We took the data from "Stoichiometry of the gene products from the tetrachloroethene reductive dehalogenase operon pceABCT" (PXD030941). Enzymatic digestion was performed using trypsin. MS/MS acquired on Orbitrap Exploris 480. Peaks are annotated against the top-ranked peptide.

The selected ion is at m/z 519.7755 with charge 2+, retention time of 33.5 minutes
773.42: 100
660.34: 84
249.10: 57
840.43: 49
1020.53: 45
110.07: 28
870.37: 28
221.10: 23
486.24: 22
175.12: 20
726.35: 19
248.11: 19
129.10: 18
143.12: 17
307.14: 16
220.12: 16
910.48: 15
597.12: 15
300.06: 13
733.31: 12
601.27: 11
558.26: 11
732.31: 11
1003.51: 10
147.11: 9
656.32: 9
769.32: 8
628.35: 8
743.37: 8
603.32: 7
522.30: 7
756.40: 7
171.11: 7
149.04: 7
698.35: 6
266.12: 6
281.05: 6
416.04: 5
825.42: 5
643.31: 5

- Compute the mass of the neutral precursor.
  The expression (m/z − 1.00728) × 2 evaluates to 1037.536 Da.

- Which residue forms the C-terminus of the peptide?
  Arginine, written R.

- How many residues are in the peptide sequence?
  9 residues long.

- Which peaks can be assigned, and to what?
  773.42 (y7) | 660.34 (y6) | 249.10 (b2-NH3) | 110.07 (H immonium) | 175.12 (y1) | 248.11 (b2-H2O) | 143.12 (int LG-CO) | 910.48 (y8) | 603.32 (y5) | 756.40 (y7-NH3) | 171.11 (int LG) | 266.12 (b2) | 643.31 (y6-NH3)

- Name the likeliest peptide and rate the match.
  - QHLGNNTVR (confidence 0.99)